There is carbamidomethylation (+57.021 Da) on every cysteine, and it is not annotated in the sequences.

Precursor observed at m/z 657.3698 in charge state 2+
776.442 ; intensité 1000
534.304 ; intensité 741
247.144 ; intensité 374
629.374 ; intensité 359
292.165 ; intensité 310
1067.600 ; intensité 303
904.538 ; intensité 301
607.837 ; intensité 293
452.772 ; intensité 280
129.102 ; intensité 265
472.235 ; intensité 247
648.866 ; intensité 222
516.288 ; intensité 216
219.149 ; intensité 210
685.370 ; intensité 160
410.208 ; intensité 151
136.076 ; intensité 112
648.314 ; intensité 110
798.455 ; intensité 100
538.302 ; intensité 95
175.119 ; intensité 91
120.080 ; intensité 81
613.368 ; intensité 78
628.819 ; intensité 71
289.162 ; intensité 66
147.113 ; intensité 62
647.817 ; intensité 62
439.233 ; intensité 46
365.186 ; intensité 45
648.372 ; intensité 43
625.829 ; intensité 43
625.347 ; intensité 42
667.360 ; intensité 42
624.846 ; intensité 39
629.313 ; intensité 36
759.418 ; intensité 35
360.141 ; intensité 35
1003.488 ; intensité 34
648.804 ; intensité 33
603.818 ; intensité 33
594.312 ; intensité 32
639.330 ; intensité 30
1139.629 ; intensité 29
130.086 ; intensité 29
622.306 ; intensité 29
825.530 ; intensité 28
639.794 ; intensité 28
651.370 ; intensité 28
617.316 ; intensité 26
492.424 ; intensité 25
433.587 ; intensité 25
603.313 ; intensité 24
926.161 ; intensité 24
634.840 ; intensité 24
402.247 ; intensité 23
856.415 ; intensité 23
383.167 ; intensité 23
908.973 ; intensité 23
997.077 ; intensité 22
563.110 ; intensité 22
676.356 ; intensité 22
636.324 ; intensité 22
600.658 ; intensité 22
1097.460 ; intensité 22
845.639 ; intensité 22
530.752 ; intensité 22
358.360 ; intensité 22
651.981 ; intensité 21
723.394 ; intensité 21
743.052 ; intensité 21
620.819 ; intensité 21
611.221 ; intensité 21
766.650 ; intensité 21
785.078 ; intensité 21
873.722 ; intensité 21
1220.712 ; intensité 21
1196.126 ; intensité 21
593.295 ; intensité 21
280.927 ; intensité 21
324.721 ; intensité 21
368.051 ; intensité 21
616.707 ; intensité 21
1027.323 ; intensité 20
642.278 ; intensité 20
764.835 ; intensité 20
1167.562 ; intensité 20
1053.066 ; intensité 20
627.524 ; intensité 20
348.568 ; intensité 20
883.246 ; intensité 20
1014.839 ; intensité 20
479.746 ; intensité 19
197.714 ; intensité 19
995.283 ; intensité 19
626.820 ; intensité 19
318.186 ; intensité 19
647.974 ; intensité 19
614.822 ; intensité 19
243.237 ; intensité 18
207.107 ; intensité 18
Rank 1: VFYKFINLNR 99%
Theoretical neutral mass: 1312.7292 Da
Bond coverage: 9 of 9
Neutral mass: 1312.725 Da
Stretches of unproven order: none
Annotation: [(120.080, "imm(F)"), (136.076, "imm(Y)"), (175.119, "y1"), (219.149, "a2"), (247.144, "b2"), (289.162, "y2"), (292.165, "internal YK"), (402.247, "y3"), (410.208, "b3"), (439.233, "internal FYK"), (452.772, "y7^2"), (516.288, "y4"), (534.304, "y8^2"), (538.302, "b4"), (607.837, "y9^2"), (629.374, "y5"), (648.372, "precursor-H2O^2"), (667.360, "b5-H2O"), (685.370, "b5"), (759.418, "y6-NH3"), (776.442, "y6"), (798.455, "b6"), (904.538, "y7"), (1067.600, "y8"), (1139.629, "b9")]

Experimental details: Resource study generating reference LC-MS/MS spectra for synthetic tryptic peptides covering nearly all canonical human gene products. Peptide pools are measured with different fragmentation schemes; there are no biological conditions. Sample conditions: run type: standard. Fragmentation used: HCD. These are synthetic peptides, not a digest.